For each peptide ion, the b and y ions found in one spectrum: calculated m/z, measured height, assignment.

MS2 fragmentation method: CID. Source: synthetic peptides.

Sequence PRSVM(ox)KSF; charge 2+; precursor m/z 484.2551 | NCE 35
(401.716 10000) = b7^2
(715.392 5400) = b6
(358.200 3899) = b6^2
(587.297 3899) = b5
(253.118 2700) = y2
(166.086 1200) = y1
(440.262 1100) = b4
(381.213 1000) = y3
(254.161 800) = b2
(294.152 500) = b5^2
(714.349 500) = y6
(435.729 200) = y7^2
(528.249 200) = y4
(802.424 200) = b7
(341.193 100) = b3

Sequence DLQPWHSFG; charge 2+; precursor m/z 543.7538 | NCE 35
(730.331 10000) = y6
(506.238 1801) = b8^2
(357.177 1700) = b3
(429.698 1400) = y7^2
(229.118 1200) = b2
(858.389 900) = y7
(447.199 400) = y4
(486.240 400) = y8^2
(640.309 400) = b5
(454.230 300) = b4
(777.368 200) = b6
(864.400 200) = b7
(633.278 100) = y5

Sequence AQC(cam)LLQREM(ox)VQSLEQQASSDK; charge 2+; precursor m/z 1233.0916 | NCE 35
(1092.517 10000) = y10
(1373.666 10000) = b11
(1702.825 10000) = b14
(1160.039 7500) = b20^2
(1573.782 7500) = b13
(763.358 5000) = y7
(892.401 5000) = y8
(999.504 5000) = b8
(1245.608 5000) = b10
(1830.884 5000) = b15
(436.204 2500) = y4
(507.241 2500) = y5
(1005.485 2500) = y9
(1133.544 2500) = y19^2
(1146.539 2500) = b9
(1460.698 2500) = b12
(1958.942 2500) = b16

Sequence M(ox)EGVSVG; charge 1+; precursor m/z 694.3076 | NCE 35
(619.276 10000) = b6
(433.175 6401) = b4
(520.207 3999) = b5
(334.107 2200) = b3
(277.085 1500) = b2
(418.230 800) = y5
(262.140 200) = y3
(547.272 100) = y6

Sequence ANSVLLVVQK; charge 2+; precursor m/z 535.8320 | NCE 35
(699.476 10000) = y6
(473.308 5757) = y4
(586.392 4697) = y5
(374.240 3789) = y3
(885.577 3789) = y8
(598.356 2727) = b6
(798.545 2122) = y7
(697.424 1970) = b7
(485.272 1666) = b5
(924.551 1515) = b9
(372.188 1364) = b4
(186.087 1212) = b2
(273.119 757) = b3
(796.493 757) = b8
(275.171 606) = y2
(500.314 606) = y9^2
(443.292 303) = y8^2

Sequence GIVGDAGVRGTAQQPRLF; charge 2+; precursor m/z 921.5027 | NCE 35
(700.891 10000) = y13^2
(782.421 2386) = b16^2
(825.458 1818) = b9
(1017.548 1591) = y9
(1310.681 1364) = b14
(532.324 909) = y4
(838.963 909) = b17^2
(1182.623 454) = b13
(660.383 341) = y5
(758.405 341) = y14^2
(788.441 341) = y6
(859.478 341) = y7
(665.373 227) = y12^2
(786.916 227) = y15^2
(836.450 227) = y16^2
(960.526 227) = y8
(983.527 227) = b11
(1054.564 227) = b12
(570.288 114) = b7
(882.479 114) = b10

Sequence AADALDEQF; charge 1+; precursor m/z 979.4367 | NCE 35
(814.358 10000) = b8
(686.299 3401) = b7
(557.257 1400) = b6
(442.230 800) = b5
(538.214 700) = y4
(837.362 600) = y7
(722.336 500) = y6
(651.298 400) = y5
(329.146 100) = b4
(423.187 100) = y3
(908.400 100) = y8

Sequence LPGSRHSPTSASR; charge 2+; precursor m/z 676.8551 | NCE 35
(842.411 10000) = y8
(618.321 4500) = y6
(705.353 4299) = y7
(571.787 3501) = y11^2
(511.299 3201) = b5
(620.313 3000) = y12^2
(735.390 2500) = b7
(546.283 1700) = b11^2
(589.799 1600) = b12^2
(543.276 1500) = y10^2
(1091.559 1400) = b11
(1178.591 1300) = b12
(262.151 1200) = y2
(648.358 1200) = b6
(355.198 800) = b4
(268.166 400) = b3
(933.490 400) = b9
(420.220 300) = y4
(467.249 300) = b9^2
(1020.522 300) = b10
(1142.566 300) = y11
(421.709 200) = y8^2
(499.760 200) = y9^2
(333.188 100) = y3
(353.180 100) = y7^2
(416.725 100) = b8^2
(521.268 100) = y5
(1085.545 100) = y10

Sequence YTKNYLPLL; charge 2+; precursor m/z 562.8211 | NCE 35
(783.404 10000) = b6
(342.239 8198) = y3
(497.274 3601) = b8^2
(440.732 1700) = b7^2
(860.524 1600) = y7
(455.323 1200) = y4
(670.320 900) = b5
(993.540 700) = b8
(245.186 500) = y2
(265.118 500) = b2
(880.456 400) = b7
(961.572 200) = y8
(392.205 100) = b6^2
(507.256 100) = b4